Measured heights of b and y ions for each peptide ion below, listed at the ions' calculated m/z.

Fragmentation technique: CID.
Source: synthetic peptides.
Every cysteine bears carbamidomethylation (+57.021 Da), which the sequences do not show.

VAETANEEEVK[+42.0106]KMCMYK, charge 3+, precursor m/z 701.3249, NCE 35
(300.155, 20) [b(3)+]
(401.203, 20) [b(4)+]
(430.695, 10) [y(6)++]
(472.240, 20) [b(5)+]
(515.748, 10) [y(7)++]
(565.282, 20) [y(8)++]
(601.247, 20) [y(4)+]
(629.803, 30) [y(9)++]
(685.844, 10) [b(12)++]
(694.325, 40) [y(10)++]
(758.846, 40) [y(11)++]
(815.867, 170) [y(12)++]
(851.386, 190) [y(13)++]
(860.383, 10) [y(6)+]
(901.910, 420) [y(14)++]
(966.431, 999) [y(15)++]
(978.431, 10) [b(16)++]
(1001.950, 260) [y(16)++]

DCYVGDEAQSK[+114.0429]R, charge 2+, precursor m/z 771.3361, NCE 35
(276.065, 110) [b(2)+]
(417.257, 60) [y(2)+]
(439.128, 330) [b(3)+]
(502.741, 20) [y(8)++]
(504.289, 280) [y(3)+]
(538.197, 140) [b(4)+]
(552.276, 40) [y(9)++]
(595.218, 30) [b(5)+]
(632.347, 170) [y(4)+]
(633.807, 220) [y(10)++]
(703.385, 210) [y(5)+]
(710.245, 60) [b(6)+]
(713.823, 380) [y(11)++]
(832.427, 220) [y(6)+]
(839.288, 60) [b(7)+]
(910.325, 70) [b(8)+]
(947.454, 140) [y(7)+]
(1004.476, 999) [y(8)+]
(1038.383, 60) [b(9)+]
(1103.544, 290) [y(9)+]
(1125.415, 20) [b(10)+]
(1266.607, 60) [y(10)+]
(1367.553, 40) [b(11)+]

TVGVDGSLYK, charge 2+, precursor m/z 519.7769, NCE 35
(201.123, 260) [b(2)+]
(258.145, 40) [b(3)+]
(357.213, 60) [b(4)+]
(419.719, 10) [y(8)++]
(469.253, 30) [y(9)++]
(472.240, 30) [b(5)+]
(567.314, 50) [y(5)+]
(682.341, 180) [y(6)+]
(781.409, 30) [y(7)+]
(838.430, 999) [y(8)+]
(892.441, 10) [b(9)+]